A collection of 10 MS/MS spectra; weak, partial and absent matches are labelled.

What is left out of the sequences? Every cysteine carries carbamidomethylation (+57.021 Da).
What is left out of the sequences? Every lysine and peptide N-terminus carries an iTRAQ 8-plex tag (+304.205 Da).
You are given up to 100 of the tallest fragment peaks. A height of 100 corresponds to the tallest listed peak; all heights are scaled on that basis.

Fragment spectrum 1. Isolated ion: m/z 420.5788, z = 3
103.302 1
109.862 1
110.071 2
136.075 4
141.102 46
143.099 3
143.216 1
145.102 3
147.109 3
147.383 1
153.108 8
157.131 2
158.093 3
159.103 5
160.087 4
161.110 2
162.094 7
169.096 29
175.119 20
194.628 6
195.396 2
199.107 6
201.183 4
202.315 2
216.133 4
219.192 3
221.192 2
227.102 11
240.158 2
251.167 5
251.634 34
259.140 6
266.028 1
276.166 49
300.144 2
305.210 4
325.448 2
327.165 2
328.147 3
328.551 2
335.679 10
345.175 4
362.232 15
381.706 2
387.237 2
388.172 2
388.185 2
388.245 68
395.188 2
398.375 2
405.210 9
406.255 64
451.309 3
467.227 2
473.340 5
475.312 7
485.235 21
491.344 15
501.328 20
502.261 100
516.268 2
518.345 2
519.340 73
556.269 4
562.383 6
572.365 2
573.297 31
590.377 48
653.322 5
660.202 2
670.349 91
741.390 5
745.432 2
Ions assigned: 175.119 -> y1; 276.166 -> y2; 405.210 -> y3; 502.261 -> y4; 251.634 -> y4^2; 573.297 -> y5; 670.349 -> y6; 335.679 -> y6^2; 741.390 -> y7; 406.255 -> b1; 519.340 -> b2; 590.377 -> b3; 158.093 -> y1-NH3; 259.140 -> y2-NH3; 388.185 -> y3-NH3; 485.235 -> y4-NH3; 556.269 -> y5-NH3; 653.322 -> y6-NH3; 327.165 -> y6-NH3^2; 501.328 -> b2-H2O; 572.365 -> b3-H2O; 491.344 -> a2; 562.383 -> a3; 141.102 -> internal AP-CO; 169.096 -> internal AP; 199.107 -> internal PE-CO; 227.102 -> internal PE; 328.147 -> internal PET; 395.188 -> internal PAPE; 305.210 -> tag ion
Candidate sequences:
1. TLAPAPETR (99%)
Monoisotopic mass: 1258.7188 Da | Precursor mass error: -3.4 ppm

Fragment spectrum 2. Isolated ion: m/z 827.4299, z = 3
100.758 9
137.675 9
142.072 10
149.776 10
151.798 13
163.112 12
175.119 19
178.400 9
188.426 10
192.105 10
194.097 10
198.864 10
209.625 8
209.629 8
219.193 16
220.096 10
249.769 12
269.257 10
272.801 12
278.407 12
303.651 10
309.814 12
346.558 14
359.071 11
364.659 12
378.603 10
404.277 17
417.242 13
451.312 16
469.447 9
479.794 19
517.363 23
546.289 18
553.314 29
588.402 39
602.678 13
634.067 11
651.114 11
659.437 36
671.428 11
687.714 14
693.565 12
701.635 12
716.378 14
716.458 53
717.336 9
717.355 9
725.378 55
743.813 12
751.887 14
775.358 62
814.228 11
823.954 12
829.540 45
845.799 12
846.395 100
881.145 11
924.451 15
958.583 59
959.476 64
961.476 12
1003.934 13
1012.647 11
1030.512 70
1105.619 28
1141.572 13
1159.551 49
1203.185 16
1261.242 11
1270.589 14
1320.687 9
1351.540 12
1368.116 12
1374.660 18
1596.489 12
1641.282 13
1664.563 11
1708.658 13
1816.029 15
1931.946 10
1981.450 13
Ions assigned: 175.119 -> y1; 417.242 -> y3; 546.289 -> y4; 775.358 -> y6; 846.395 -> y7; 959.476 -> y8; 1030.512 -> y9; 1159.551 -> y10; 1374.660 -> y12; 404.277 -> b1; 517.363 -> b2; 588.402 -> b3; 659.437 -> b4; 716.458 -> b5; 829.540 -> b6; 958.583 -> b7; 1105.619 -> b8; 1320.687 -> b10; 1270.589 -> y11-NH3
Candidate sequences:
1. VLAAGIEM(ox)SQEALANDEIER isolated at M+1 (99%)
Monoisotopic mass: 2478.2579 Da

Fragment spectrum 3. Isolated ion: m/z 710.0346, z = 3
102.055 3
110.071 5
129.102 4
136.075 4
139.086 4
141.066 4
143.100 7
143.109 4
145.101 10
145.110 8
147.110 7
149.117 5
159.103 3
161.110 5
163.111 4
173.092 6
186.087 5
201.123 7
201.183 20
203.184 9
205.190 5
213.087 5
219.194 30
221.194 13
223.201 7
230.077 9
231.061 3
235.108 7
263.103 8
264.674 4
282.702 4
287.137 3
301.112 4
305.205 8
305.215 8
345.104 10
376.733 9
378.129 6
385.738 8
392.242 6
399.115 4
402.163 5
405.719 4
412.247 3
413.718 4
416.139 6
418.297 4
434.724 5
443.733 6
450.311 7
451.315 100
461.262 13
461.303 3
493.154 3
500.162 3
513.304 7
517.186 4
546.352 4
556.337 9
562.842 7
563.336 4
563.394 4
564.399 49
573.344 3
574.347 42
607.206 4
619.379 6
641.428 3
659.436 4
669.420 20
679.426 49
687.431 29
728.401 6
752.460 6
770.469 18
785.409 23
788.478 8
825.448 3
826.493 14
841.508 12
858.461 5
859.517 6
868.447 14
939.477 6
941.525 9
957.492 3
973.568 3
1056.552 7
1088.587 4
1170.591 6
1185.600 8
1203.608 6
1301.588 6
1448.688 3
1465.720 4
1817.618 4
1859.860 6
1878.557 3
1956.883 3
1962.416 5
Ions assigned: 451.315 -> y1; 564.399 -> y2; 282.702 -> y2^2; 679.426 -> y3; 826.493 -> y4; 941.525 -> y5; 1056.552 -> y6; 1170.591 -> y7; 392.242 -> b1; 785.409 -> b4; 957.492 -> b6; 1301.588 -> b9; 461.262 -> b2-H3PO4; 574.347 -> b3-H3PO4; 687.431 -> b4-H3PO4; 788.478 -> b5-H3PO4; 859.517 -> b6-H3PO4; 939.477 -> b6-H2O; 973.568 -> b7-H3PO4; 1088.587 -> b8-H3PO4; 1203.608 -> b9-H3PO4; 1465.720 -> b11-H3PO4; 173.092 -> internal TA; 186.087 -> internal AN; 230.077 -> internal ND; 231.061 -> internal DD; 235.108 -> internal DF-CO; 263.103 -> internal DF; 287.137 -> internal TAN; 301.112 -> internal AND; 345.104 -> internal NDD; 378.129 -> internal DDF; 402.163 -> internal TAND; 416.139 -> internal ANDD; 493.154 -> internal DDFD; 305.215 -> tag ion
Candidate sequences:
1. SS(ph)ILTANDDFDIK isolated at M+1 (80%)
2. S(ph)SILTANDDFDIK isolated at M+1 (20%)

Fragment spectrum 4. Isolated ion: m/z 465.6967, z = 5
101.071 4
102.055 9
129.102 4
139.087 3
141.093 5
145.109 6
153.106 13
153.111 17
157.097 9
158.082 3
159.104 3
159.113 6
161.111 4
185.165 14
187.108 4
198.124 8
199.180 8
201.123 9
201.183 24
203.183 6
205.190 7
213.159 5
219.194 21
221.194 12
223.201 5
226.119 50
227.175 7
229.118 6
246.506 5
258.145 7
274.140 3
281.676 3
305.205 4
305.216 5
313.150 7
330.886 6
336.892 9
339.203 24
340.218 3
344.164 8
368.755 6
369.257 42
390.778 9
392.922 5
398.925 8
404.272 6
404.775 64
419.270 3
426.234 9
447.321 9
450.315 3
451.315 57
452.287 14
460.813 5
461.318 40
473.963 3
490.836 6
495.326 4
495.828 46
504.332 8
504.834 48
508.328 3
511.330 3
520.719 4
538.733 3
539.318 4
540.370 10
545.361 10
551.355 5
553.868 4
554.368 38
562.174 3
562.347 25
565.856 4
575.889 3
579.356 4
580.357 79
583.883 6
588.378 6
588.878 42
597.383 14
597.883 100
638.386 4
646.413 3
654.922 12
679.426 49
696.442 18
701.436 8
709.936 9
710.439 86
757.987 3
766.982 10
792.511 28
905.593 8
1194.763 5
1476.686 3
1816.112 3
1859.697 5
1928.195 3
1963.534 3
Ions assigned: 451.315 -> y1; 580.357 -> y2; 679.426 -> y3; 340.218 -> y3^2; 792.511 -> y4; 905.593 -> y5; 565.856 -> y7^2; 369.257 -> b1^2; 404.775 -> b2^2; 461.318 -> b3^2; 504.834 -> b4^2; 554.368 -> b5^2; 1194.763 -> b6; 597.883 -> b6^2; 646.413 -> b7^2; 710.439 -> b8^2; 766.982 -> b9^2; 562.347 -> y2-H2O; 281.676 -> y2-H2O^2; 508.328 -> y6-H2O^2; 495.828 -> b4-H2O^2; 545.361 -> b5-H2O^2; 588.878 -> b6-H2O^2; 701.436 -> b8-H2O^2; 159.113 -> internal SV-CO; 185.165 -> internal LV-CO; 187.108 -> internal SV; 198.124 -> internal PQ-CO; 199.180 -> internal IL-CO; 201.123 -> internal LS; 213.159 -> internal LV; 226.119 -> internal PQ; 227.175 -> internal IL; 229.118 -> internal VE; 274.140 -> internal SVS; 313.150 -> internal SPQ; 339.203 -> internal PQI; 426.234 -> internal SPQI; 452.287 -> internal PQIL; 551.355 -> internal PQILV; 101.071 -> imm. Q; 102.055 -> imm. E; 305.216 -> tag ion
Candidate sequences:
1. KALSVSPQILVEK (99%)
Monoisotopic mass: 2323.4607 Da | Precursor mass error: -5.8 ppm

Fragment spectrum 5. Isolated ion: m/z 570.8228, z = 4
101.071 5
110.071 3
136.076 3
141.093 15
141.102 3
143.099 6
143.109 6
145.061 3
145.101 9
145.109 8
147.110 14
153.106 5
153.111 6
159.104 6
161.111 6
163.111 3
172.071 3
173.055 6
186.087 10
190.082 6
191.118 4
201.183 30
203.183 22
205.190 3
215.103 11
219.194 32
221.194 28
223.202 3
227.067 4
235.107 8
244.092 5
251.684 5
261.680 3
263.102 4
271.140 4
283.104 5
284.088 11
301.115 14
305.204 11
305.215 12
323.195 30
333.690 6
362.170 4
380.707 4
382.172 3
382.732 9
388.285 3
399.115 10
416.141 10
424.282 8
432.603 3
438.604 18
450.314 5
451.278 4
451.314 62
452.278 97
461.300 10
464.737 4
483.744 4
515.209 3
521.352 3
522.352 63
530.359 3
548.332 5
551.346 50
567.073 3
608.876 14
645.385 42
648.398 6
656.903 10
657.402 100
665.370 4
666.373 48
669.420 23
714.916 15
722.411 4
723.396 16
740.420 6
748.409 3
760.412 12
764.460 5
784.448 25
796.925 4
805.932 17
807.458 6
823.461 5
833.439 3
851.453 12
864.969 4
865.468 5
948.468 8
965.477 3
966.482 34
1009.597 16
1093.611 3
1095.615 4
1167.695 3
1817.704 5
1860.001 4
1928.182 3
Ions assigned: 451.314 -> y1; 522.352 -> y2; 261.680 -> y2^2; 669.420 -> y3; 784.448 -> y4; 608.876 -> y5^2; 657.402 -> y6^2; 438.604 -> y6^3; 714.916 -> y7^2; 807.458 -> y9^2; 864.969 -> y10^2; 452.278 -> b1; 551.346 -> b2; 666.373 -> b3; 723.396 -> b4; 851.453 -> b5; 966.482 -> b6; 805.932 -> b9^2; 648.398 -> y6-H2O^2; 833.439 -> b5-H2O; 948.468 -> b6-H2O; 796.925 -> b9-H2O^2; 424.282 -> a1; 823.461 -> a5; 145.061 -> internal DG-CO; 173.055 -> internal DG; 186.087 -> internal GQ; 215.103 -> internal VD; 235.107 -> internal DF-CO; 244.092 -> internal QD; 263.102 -> internal DF; 301.115 -> internal DGQ; 416.141 -> internal DGQD; 530.359 -> internal PK; 548.332 -> internal KD; 645.385 -> internal DPK; 760.412 -> internal DPKD; 101.071 -> imm. Q; 305.215 -> tag ion; 865.468 -> y10^2 M+1
Candidate sequences:
1. FVDGQDPKDFAK isolated at M+1 (99%)
Monoisotopic mass: 2278.2726 Da

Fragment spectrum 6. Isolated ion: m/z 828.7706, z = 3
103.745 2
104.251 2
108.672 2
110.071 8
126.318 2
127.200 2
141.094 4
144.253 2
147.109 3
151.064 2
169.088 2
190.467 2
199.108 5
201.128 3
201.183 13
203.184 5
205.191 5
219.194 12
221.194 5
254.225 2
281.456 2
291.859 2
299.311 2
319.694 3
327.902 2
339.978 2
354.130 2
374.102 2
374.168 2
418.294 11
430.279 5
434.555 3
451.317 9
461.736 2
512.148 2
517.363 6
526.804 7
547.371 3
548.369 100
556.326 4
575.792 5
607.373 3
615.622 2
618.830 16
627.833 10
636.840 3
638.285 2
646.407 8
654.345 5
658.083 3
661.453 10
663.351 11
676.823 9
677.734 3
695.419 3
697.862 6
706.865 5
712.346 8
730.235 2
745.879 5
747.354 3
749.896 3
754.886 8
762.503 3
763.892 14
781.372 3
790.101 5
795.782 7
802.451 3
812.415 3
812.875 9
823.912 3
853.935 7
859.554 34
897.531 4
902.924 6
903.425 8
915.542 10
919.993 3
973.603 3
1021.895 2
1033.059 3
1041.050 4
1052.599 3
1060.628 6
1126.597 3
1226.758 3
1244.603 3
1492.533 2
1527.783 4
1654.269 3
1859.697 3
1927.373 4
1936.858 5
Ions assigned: no assignments
Candidate sequences: none found

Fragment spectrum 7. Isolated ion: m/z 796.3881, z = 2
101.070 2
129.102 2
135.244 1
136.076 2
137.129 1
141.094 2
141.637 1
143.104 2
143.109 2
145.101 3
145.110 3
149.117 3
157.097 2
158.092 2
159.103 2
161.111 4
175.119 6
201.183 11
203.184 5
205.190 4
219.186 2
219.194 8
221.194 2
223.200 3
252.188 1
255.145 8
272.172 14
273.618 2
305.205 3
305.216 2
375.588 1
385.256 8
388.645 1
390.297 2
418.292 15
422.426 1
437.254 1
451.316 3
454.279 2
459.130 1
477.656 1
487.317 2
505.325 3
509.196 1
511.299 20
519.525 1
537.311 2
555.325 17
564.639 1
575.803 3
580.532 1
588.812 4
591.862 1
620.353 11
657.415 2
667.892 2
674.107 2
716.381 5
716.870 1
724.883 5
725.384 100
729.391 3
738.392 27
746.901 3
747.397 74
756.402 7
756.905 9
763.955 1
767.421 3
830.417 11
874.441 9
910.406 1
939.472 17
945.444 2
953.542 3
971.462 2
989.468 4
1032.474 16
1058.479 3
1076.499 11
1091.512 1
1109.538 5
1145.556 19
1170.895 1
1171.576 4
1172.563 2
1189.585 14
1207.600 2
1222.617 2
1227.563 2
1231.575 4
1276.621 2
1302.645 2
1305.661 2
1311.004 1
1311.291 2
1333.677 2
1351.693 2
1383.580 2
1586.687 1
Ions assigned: 175.119 -> y1; 272.172 -> y2; 385.256 -> y3; 418.292 -> b1; 505.325 -> b2; 620.353 -> b3; 767.421 -> b4; 939.472 -> b6; 158.092 -> y1-NH3; 255.145 -> y2-NH3; 454.279 -> y4-H3PO4; 555.325 -> y5-H3PO4; 874.441 -> y8-H3PO4; 989.468 -> y9-H3PO4; 1076.499 -> y10-H3PO4; 487.317 -> b2-H2O; 1109.538 -> b8-H3PO4; 1222.617 -> b9-H3PO4; 390.297 -> a1; 747.397 -> prec-H3PO4^2; 305.216 -> tag ion
Candidate sequences:
1. LSDFGDTS(ph)LPR (95%)
2. LSDFGDT(ph)SLPR (5%)
Monoisotopic mass: 1590.7598 Da | Precursor mass error: +1.2 ppm

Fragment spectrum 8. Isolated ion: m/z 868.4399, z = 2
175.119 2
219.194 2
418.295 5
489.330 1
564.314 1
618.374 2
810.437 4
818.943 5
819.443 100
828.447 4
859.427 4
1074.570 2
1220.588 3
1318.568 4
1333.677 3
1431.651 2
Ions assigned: no assignments
Candidate sequences: no confident match

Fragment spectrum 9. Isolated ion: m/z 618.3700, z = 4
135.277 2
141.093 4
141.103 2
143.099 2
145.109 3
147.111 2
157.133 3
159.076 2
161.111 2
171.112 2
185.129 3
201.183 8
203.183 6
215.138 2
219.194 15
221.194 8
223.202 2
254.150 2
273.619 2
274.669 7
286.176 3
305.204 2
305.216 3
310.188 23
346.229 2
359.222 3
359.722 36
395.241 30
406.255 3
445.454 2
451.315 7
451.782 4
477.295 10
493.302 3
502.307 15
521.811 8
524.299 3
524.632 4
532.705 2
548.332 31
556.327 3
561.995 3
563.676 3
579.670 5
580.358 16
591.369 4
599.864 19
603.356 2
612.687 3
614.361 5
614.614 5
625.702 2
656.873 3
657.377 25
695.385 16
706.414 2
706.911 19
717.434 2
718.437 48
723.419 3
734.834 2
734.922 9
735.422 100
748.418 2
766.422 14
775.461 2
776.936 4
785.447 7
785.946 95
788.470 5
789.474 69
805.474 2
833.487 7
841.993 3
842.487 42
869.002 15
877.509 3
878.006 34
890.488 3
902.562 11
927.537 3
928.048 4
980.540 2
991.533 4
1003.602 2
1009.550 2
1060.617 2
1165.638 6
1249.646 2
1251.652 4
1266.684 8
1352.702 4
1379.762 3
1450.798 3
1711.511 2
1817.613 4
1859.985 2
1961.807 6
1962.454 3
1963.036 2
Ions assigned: no assignments
Candidate sequences: no reliable match

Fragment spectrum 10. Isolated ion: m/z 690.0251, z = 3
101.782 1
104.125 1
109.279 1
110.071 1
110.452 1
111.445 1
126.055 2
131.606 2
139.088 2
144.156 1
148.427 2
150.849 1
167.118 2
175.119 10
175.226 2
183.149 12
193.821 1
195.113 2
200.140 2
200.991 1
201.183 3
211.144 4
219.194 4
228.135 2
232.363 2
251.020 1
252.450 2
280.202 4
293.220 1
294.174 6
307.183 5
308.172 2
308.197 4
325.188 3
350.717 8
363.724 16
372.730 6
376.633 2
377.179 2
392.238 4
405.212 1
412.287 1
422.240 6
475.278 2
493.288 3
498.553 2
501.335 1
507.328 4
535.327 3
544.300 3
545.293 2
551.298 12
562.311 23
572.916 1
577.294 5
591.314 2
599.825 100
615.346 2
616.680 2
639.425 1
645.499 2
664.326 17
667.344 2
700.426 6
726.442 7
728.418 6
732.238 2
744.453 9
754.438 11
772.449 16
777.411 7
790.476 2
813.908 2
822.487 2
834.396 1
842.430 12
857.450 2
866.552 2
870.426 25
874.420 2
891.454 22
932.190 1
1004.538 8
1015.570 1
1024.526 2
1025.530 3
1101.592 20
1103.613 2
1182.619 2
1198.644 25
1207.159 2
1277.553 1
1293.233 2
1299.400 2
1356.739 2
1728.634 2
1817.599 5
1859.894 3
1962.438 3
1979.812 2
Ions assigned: 175.119 -> y1; 377.179 -> y3; 577.294 -> y5; 664.326 -> y6; 777.411 -> y7; 891.454 -> y8; 1004.538 -> y9; 1101.592 -> y10; 551.298 -> y10^2; 1198.644 -> y11; 599.825 -> y11^2; 493.288 -> b2; 870.426 -> b5; 874.420 -> y8-NH3; 591.314 -> y11-NH3^2; 475.278 -> b2-H2O; 562.311 -> b3-H3PO4; 772.449 -> b5-H3PO4; 842.430 -> a5; 167.118 -> internal PP-CO; 183.149 -> internal PI-CO; 195.113 -> internal PP; 200.140 -> internal IN-CO; 211.144 -> internal PI; 228.135 -> internal IN; 308.197 -> internal PIP; 325.188 -> internal PIN; 422.240 -> internal PPIN; 535.327 -> internal PPINI
Candidate sequences:
1. STS(ph)PIPPINISSLSDR (98%)
Monoisotopic mass: 2067.0556 Da | Precursor mass error: -1.0 ppm

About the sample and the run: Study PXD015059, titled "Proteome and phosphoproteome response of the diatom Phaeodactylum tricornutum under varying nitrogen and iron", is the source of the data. The sample material stems from Phaeodactylum tricornutum. Analysis was carried out on LTQ Orbitrap Velos.